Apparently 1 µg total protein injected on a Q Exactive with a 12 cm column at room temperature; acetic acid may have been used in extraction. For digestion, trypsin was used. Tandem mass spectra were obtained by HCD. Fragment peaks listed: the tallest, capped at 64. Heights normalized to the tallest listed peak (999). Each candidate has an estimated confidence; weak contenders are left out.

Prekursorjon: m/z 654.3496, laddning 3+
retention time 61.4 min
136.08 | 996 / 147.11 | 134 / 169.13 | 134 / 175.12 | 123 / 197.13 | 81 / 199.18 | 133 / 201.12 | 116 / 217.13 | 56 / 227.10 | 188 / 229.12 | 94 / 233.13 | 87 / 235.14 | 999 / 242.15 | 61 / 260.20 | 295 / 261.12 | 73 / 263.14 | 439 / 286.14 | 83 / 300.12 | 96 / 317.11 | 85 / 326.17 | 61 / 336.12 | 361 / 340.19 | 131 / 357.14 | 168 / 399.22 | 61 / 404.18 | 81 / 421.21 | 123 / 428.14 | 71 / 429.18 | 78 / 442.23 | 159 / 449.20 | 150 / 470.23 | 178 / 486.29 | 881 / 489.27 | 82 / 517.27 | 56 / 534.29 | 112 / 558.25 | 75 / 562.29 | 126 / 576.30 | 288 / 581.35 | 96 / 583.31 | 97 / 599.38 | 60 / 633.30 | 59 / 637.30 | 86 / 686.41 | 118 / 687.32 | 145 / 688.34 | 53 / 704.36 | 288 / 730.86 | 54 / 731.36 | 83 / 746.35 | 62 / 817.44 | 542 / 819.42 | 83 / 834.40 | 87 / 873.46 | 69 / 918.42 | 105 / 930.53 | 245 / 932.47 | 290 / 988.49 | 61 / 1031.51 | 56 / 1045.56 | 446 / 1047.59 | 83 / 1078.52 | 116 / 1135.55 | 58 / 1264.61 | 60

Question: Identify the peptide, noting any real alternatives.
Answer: YGDLIPSDGIIIQSNDLK
Confidence: 0.99

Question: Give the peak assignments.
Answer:
147.11: y1
260.20: y2
489.27: y4
576.30: y5
704.36: y6
817.44: y7
930.53: y8
336.12: b3
449.20: b4
562.29: b5
918.42: b9
1031.51: b10
421.21: a4
534.29: a5
286.14: int GDL
300.12: int PSD
317.11: int SND
357.14: int PSDG
399.22: int GDLI
470.23: int PSDGI
583.31: int PSDGII
136.08: Y immonium

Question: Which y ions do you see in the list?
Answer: y1, y2, y4, y5, y6, y7 and y8.

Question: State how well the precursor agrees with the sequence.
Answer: Error in ppm: +5.9 (calculated m/z 654.3457).

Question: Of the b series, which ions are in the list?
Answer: b3, b4, b5, b9 and b10.